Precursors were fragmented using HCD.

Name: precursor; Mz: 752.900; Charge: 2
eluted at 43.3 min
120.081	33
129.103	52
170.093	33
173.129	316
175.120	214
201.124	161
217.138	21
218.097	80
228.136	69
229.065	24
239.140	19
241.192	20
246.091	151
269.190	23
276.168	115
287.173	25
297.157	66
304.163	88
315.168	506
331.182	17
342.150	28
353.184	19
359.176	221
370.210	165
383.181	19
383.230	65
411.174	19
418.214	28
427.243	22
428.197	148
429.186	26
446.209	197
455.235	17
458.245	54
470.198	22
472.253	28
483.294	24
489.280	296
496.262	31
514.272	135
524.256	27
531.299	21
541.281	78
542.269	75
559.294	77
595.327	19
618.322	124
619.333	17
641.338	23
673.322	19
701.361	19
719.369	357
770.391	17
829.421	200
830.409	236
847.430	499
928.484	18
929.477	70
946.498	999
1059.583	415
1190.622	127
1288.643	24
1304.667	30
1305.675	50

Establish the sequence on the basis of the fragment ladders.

The neutral mass is 1503.785 Da for the 2+ precursor at m/z 752.900.

y series read C-terminus first; origin at water plus a proton (19.018):
y1 175.120: +156.102 = R
y2 304.163: +129.043 = E
y4 489.280: +185.117 = a gap (could be G + K, in either order)
y5 618.322: +129.042 = E
y6 719.369: +101.047 = T
y7 847.430: +128.061 = Q
y8 946.498: +99.068 = V
y9 1059.583: +113.085 = L/I
y10 1190.622: +131.039 = M
y11 1304.667: +114.045 = N
Remainder from the last y ion to MH+: 200.13 = a gap (could be L/I + S, or T + V, in either order)

b series, reading in from the N-terminus, initial value a proton (1.007):
b2 201.124: +200.117 = a gap (could be L/I + S, or T + V, in either order)
b3 315.168: +114.044 = N
b4 446.209: +131.041 = M
b5 559.294: +113.085 = L/I

These steps get as far as [200.117 Da]NMLVQTE[185.117 Da]ER, leaving the gaps open. Read L as L or I.

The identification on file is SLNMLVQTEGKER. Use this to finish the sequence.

200.117 = SL (calculated 200.116)
185.117 = GK (calculated 185.116)
Its calculated mass is 1503.772 Da, and the precursor gives 1503.785.

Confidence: strong
Annotation:
175.120 y1
304.163 y2
489.280 y4
618.322 y5
719.369 y6
847.430 y7
946.498 y8
1059.583 y9
1190.622 y10
1304.667 y11
201.124 b2
315.168 b3
446.209 b4
559.294 b5
472.253 y4-17
701.361 y6-18
829.421 y7-18
830.409 y7-17
928.484 y8-18
929.477 y8-17
297.157 b3-18
428.197 b4-18
429.186 b4-17
541.281 b5-18
542.269 b5-17
641.338 b6-17
173.129 a2
287.173 a3
418.214 a4
531.299 a5
218.097 internal-NM-28
228.136 internal-LN
246.091 internal-NM
359.176 internal-LNM
458.245 internal-NMLV